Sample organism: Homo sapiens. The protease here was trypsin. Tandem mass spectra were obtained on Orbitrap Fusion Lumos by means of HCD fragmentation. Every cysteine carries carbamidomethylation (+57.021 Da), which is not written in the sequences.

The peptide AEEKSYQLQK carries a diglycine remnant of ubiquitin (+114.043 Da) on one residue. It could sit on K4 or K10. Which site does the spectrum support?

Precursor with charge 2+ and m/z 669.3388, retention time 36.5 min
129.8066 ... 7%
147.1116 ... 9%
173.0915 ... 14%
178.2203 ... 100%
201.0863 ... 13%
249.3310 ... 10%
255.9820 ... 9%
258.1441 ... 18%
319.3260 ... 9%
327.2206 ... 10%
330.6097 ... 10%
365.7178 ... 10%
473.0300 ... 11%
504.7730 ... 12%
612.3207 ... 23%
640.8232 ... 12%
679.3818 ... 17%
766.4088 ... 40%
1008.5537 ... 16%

y1 at 147.1116, y5 at 679.3818 and y6 at 766.4088 can be matched with the modification on K4, but not with it on K10. Result: site K4, AEEK[GG]SYQLQK.

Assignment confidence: 0.99
Annotation:
147.1116 → y1
173.0915 → a2
201.0863 → b2
258.1441 → y2-NH3
504.7730 → y7++
679.3818 → y5
766.4088 → y6
1008.5537 → y7